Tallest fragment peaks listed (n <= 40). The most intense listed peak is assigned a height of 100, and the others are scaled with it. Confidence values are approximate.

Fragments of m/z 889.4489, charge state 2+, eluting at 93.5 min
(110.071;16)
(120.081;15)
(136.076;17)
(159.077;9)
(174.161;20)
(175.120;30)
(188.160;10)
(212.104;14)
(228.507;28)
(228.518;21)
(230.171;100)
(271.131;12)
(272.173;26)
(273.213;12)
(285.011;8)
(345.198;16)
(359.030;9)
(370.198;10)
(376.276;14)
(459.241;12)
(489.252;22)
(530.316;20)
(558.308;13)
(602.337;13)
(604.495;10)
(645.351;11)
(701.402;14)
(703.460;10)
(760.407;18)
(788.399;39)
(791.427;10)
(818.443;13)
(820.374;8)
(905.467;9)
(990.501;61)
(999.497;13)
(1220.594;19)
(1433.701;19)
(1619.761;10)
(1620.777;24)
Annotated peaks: {"175.120": "y1 +R", "990.501": "y9", "1220.594": "y11 +TE", "1433.701": "y13 +NV", "345.198": "b1 +[TMT6plex]-D", "459.241": "b2 +N", "558.308": "b3 +V", "788.399": "b5 +TE", "999.497": "b7 +PN", "530.316": "a3", "760.407": "a5", "120.081": "Imm-F", "230.171": "whole tag"}
Best match: [TMT6plex]-DNVTEPNFGTLGER - very likely, 90%
Mods: a TMT 6/10/11-plex tag on the N-terminus
Chemical formula: C73[13C]4H121N20[15N]O27
Bonds covered: 6 of 13
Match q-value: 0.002
Protein match: Glycogen debranching enzyme (GDB1, Q06625)
Protein positions: 351-364
Measured neutral mass: 1776.883 Da

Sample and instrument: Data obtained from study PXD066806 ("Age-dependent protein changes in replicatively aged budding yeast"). Sampled organism(s): Saccharomyces cerevisiae. Sample conditions: strain: BY4743 (diploid); material: isolated nuclei. The proteins underwent trypsin digestion. Spectra from Q Exactive.